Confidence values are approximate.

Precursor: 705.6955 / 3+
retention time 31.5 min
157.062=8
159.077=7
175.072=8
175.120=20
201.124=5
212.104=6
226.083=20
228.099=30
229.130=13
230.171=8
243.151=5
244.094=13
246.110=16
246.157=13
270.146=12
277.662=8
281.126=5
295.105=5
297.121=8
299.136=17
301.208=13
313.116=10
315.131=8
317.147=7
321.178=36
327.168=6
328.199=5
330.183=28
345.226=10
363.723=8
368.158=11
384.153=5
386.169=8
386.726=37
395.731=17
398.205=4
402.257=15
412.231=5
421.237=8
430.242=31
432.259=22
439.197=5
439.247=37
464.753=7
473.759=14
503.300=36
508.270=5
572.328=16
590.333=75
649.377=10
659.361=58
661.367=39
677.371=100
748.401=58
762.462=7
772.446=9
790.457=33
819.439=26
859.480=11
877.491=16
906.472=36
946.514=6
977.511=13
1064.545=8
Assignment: [+229.1629]-ATTSSLSSSSASASASASVAR
Estimated probability: 0.99
Modified residues: a TMT 6/10/11-plex tag on the N-terminus | Calculated monoisotopic mass: 2114.0654 Da | Explained intensity: 66% | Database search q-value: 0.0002 | From protein: PDZ and LIM domain protein Zasp (Zasp52, A1ZA47) | Location: 1854-1874 | Taxon: Drosophila melanogaster | Neutral mass: 2114.065 Da | Residues whose order the peaks leave open: A15-A17
Peak identities:
| m/z | ion |
|---|---|
| 175.12 | y1 |
| 246.16 | y2 |
| 345.23 | y3 |
| 432.26 | y4 |
| 661.37 | y7 |
| 748.40 | y8 |
| 819.44 | y9 |
| 906.47 | y10 |
| 977.51 | y11 |
| 1064.55 | y12 |
| 301.21 | b1 |
| 402.26 | b2 |
| 503.30 | b3 |
| 590.33 | b4 |
| 677.37 | b5 |
| 790.46 | b6 |
| 877.49 | b7 |
| 229.13 | y2-NH3 |
| 328.20 | y3-NH3 |
| 243.15 | y5-H2O++ |
| 572.33 | b4-H2O |
| 659.36 | b5-H2O |
| 772.45 | b6-H2O |
| 859.48 | b7-H2O |
| 946.51 | b8-H2O |
| 649.38 | a5 |
| 762.46 | a6 |
| 157.06 | internal SS-H2O |
| 159.08 | internal SA |
| 175.07 | internal SS |
| 201.12 | internal SL |
| 228.10 | internal SSA-H2O |
| 246.11 | internal SSA |
| 317.15 | internal SASA |
| 230.17 | tag ion |

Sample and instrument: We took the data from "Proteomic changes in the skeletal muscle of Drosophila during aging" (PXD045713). The sample was prepared from Drosophila melanogaster. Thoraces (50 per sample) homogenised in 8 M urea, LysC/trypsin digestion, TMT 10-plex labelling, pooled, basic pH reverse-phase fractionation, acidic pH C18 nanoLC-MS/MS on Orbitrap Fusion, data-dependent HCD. The sample: run type: fraction series; strain: w1118; material: thorax (skeletal muscle), male; mixed conditions: age 1 week and 8 weeks; fraction: 12. Proteins were subjected to digestion with trypsin. MS/MS on Orbitrap Fusion, fragmentation by HCD.